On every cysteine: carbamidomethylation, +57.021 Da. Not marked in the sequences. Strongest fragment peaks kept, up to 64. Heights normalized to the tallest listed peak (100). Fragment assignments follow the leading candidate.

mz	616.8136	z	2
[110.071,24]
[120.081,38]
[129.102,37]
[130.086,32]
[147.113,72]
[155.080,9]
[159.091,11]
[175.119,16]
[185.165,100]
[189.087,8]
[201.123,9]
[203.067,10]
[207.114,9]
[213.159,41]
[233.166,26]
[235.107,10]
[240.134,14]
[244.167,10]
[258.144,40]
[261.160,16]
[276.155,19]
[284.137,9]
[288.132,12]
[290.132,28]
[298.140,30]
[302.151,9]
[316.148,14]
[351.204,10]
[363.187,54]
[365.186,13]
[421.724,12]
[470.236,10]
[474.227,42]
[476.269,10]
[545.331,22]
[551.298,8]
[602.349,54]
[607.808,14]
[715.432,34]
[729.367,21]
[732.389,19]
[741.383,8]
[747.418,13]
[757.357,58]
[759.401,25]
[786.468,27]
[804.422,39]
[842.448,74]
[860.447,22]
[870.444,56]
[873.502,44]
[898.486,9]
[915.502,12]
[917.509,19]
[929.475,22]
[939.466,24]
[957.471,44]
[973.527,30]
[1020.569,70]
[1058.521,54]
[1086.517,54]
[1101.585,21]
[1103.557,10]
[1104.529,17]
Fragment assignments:
  147.113 y1
  276.155 y2
  363.187 y3
  476.269 y4
  759.401 y6
  915.502 y7
  1101.585 y8
  551.298 y8^2
  474.227 b3
  757.357 b5
  870.444 b6
  957.471 b7
  1086.517 b8
  129.102 y1-H2O
  130.086 y1-NH3
  258.144 y2-H2O
  741.383 y6-H2O
  898.486 y7-NH3
  939.466 b7-H2O
  470.236 b7-H2O^2
  290.132 a2
  729.367 a5
  842.448 a6
  929.475 a7
  1058.521 a8
  607.808 precursor-H2O^2
  159.091 imm. W
Proposed peptide: MWRPWISEK (0.99)
Modifications: none | Chemical formula: C58H85N15O13S | Precursor error: -3.7 ppm | Share of listed intensity explained: 50% | Bonds covered: 7 of 8 | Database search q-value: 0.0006 | From protein: Alpha-2-macroglobulin like 1 (A2ML1, F1MB32) | Species: Bos taurus

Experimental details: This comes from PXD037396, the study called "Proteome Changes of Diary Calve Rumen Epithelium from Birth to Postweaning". The sample derives from Bos taurus. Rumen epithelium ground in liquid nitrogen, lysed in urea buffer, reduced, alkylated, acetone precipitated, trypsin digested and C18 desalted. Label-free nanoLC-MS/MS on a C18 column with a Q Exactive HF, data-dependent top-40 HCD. Conditions of this sample: strain: Holstein; material: rumen epithelium. The protein sample was treated with trypsin for digestion. Setup: Q Exactive HF, HCD.